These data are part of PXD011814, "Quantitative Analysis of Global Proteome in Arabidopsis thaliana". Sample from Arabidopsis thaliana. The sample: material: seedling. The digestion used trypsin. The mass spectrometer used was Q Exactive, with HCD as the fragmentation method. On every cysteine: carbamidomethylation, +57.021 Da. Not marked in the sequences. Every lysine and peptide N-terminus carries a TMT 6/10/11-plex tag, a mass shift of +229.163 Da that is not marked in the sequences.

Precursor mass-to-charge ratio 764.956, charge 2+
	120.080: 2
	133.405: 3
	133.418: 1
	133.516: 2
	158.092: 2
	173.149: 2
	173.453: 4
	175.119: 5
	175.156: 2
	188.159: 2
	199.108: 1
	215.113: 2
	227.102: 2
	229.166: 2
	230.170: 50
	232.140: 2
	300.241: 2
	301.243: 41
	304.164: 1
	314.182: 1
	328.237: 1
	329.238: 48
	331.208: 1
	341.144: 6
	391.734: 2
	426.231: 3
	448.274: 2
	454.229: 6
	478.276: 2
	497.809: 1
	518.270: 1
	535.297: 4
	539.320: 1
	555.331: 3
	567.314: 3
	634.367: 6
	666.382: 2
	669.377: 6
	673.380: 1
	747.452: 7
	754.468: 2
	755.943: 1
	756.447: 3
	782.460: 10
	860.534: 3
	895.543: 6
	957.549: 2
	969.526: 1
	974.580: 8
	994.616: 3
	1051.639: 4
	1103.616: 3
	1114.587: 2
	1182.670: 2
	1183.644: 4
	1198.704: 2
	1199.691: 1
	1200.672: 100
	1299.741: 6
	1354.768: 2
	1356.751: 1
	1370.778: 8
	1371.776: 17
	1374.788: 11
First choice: VPENIIVGFVGR (high, 99%)
PTMs: only the fixed ones | Elemental formula: C68[13C]4H118N17[15N]O18 | Calculated monoisotopic mass: 1527.8976 Da | Explained intensity: 81% | Neutral mass: 1527.897 Da | Residues the ladder does not order: none
Explained peaks:
120.080: immonium F
158.092: y1-NH3
175.119: y1
199.108: PE-CO internal
215.113: y2-NH3
227.102: PE internal
230.170: tag ion
232.140: y2
301.243: a1
304.164: VGF internal
314.182: y3-NH3
329.238: b1
331.208: y3
341.144: PEN internal
454.229: PENI internal
478.276: y4
518.270: y5-NH3
535.297: y5
555.331: b3
567.314: PENII internal
634.367: y6
666.382: PENIIV internal
669.377: b4
747.452: y7
754.468: a5
755.943: precursor-H2O++
756.447: precursor-NH3++
782.460: b5
860.534: y8
895.543: b6
957.549: y9-NH3
974.580: y9
994.616: b7
1051.639: b8
1103.616: y10
1182.670: y11-H2O
1183.644: y11-NH3
1198.704: b9
1200.672: y11